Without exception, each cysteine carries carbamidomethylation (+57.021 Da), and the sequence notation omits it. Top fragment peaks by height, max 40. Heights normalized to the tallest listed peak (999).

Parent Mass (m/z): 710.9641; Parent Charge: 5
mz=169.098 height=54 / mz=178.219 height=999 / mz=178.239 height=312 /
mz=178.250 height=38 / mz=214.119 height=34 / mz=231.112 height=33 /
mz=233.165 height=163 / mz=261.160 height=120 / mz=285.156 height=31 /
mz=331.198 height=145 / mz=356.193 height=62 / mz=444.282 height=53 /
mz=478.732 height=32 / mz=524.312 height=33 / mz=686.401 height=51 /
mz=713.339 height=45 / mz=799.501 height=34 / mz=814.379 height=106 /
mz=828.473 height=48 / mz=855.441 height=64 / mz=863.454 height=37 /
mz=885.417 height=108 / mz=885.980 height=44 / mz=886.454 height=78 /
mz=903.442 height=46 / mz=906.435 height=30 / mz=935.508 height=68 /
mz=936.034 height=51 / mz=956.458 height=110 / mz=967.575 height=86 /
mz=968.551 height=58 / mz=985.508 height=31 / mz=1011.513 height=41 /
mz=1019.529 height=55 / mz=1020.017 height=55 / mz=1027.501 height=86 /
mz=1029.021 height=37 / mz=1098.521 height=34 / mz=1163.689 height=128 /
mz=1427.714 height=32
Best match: LLHTFENISSESSKPAINSIAAAAAAAATSAGHADR
Assignment confidence: toss-up
Other contenders: none
Fragment ions: 713.339: y7; 814.379: y8 +T; 885.417: y9 +A; 956.458: y10 +A; 478.732: y10++; 1027.501: y11 +A; 1098.521: y12 +A; 855.441: b7; 1019.529: b19-H2O++; 1020.017: b19-NH3++

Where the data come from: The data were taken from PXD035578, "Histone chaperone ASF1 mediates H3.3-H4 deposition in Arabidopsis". The sample was sourced from Arabidopsis thaliana. Experimental condition: strain: Col-0; method: IP-MS, 140 min gradient, Orbitrap. The peptides come from proteins digested with trypsin. Precursor fragmentation: HCD.